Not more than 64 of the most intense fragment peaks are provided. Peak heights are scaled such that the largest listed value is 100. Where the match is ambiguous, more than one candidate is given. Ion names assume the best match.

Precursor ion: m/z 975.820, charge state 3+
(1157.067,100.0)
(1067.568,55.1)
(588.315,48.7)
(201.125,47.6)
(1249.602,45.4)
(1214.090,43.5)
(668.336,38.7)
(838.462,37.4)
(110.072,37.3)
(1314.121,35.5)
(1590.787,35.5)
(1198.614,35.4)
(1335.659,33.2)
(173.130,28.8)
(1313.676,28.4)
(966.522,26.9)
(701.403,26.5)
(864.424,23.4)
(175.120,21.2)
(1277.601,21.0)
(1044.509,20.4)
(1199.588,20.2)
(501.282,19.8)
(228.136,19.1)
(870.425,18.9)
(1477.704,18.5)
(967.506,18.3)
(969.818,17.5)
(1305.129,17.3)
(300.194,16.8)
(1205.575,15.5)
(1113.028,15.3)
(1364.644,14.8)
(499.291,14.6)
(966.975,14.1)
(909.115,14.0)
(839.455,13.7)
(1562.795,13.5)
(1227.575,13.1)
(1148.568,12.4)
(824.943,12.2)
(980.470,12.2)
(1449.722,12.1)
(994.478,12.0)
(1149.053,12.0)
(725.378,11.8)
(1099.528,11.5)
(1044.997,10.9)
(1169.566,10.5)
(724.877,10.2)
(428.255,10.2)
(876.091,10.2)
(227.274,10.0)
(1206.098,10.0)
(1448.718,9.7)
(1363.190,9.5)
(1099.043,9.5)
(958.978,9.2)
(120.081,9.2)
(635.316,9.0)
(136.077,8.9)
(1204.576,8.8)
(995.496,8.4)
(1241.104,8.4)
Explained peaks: 110.072 -> imm H; 173.130 -> a2+; 175.120 -> y1+; 201.125 -> b2+; 228.136 -> int(VQ); 300.194 -> b3+; 428.255 -> b4+; 499.291 -> b5+; 501.282 -> y4+; 588.315 -> y5+; 668.336 -> y11++; 701.403 -> y6+; 724.877 -> y12++; 725.378 -> y12++ isotope; 824.943 -> y14++; 838.462 -> y7+; 864.424 -> b16++; 876.091 -> y23+++; 909.115 -> y24+++; 958.978 -> y16++; 966.522 -> y8+; 969.818 -> parent-H2O+++; 980.470 -> b18++; 994.478 -> y17++; 1044.509 -> b19++; 1067.568 -> y9+; 1099.528 -> y19-H2O++; 1113.028 -> b20++; 1148.568 -> y20-NH3++; 1157.067 -> y20++; 1169.566 -> b21++; 1198.614 -> y10+; 1204.576 -> b22-NH3++; 1205.575 -> y21-NH3++; 1214.090 -> y21++; 1241.104 -> y22-NH3++; 1249.602 -> y22++; 1277.601 -> b12+; 1305.129 -> y23-NH3++; 1335.659 -> y11+; 1363.190 -> y24++; 1364.644 -> b13+; 1449.722 -> a14+; 1477.704 -> b14+; 1562.795 -> a15+; 1590.787 -> b15+
Candidates:
1) SLVQANPEVAMDSIIHMTQHISPTQR with a sodium ion in place of a proton (+21.982 Da) (unlocalised) (prob. 90%)
Species: Homo sapiens
Neutral mass: 2924.438 Da

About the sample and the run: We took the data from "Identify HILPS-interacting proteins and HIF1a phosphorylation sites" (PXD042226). Material from Homo sapiens was analysed. The sample was digested using trypsin. The mass spectrometer used was Q Exactive, with HCD as the fragmentation method.